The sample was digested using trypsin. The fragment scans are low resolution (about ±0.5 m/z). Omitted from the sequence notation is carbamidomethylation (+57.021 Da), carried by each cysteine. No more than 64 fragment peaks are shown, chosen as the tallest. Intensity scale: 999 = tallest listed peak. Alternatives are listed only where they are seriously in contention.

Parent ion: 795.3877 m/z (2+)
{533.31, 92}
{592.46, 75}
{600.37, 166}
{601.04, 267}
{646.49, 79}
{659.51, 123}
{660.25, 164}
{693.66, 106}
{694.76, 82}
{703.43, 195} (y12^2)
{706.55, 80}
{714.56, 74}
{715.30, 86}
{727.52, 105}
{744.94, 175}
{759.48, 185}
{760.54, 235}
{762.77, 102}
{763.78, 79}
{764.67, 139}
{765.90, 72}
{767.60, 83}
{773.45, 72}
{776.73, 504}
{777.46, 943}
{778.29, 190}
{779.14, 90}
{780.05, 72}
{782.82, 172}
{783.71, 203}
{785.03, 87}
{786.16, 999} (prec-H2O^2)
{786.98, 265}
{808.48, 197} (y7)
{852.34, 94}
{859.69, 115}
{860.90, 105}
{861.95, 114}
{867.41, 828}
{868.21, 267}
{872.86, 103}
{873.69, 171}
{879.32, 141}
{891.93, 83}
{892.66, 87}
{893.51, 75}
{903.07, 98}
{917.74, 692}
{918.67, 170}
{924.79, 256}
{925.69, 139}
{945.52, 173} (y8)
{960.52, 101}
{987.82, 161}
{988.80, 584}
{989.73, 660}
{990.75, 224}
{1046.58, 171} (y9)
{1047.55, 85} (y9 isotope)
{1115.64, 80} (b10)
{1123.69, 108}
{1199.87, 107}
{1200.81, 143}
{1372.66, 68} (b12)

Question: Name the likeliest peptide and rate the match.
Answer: AIDMLTHGFEWAAK
ID confidence: 0.99
Competing matches: n/a

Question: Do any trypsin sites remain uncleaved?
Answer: No missed sites.

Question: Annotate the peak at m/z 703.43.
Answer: Peak m/z 703.43 -> y12^2: the last 12 residues (DMLTHGFEWAAK), charge 2+.